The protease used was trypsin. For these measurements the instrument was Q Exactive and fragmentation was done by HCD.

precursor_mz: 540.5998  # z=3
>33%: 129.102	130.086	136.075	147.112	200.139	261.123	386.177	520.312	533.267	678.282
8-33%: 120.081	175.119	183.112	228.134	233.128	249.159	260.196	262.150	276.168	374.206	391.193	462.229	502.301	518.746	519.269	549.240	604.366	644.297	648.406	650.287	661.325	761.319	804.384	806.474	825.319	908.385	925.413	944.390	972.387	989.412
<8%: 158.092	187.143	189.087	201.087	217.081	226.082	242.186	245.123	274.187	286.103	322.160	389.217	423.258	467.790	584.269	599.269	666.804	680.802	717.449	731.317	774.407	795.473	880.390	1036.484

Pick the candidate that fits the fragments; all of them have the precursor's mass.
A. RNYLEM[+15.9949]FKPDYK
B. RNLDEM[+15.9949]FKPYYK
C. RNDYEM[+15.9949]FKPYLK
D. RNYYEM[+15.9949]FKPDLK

Option C, RNDYEM[+15.9949]FKPYLK.

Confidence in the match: almost certain
Explained peaks: 129.102: y1-H2O, 386.177: b3, 130.086: y1-NH3, 147.112: y1, 136.075: imm(Y), 520.312: y4, 678.282: b5, 120.081: imm(F), 549.240: b4, 519.269: parent-CH4SO³⁺, 260.196: y2, 972.387: b7, 374.206: internal PYL, 908.385: b7-CH4SO, 825.319: b6, 944.390: a7, 650.287: a5, 502.301: y4-H2O, 648.406: y5, 761.319: b6-CH4SO, 1036.484: b8-CH4SO, 680.802: b10²⁺, 795.473: y6, 599.269: b9²⁺, 242.186: y2-H2O, 389.217: internal KPY, 423.258: y3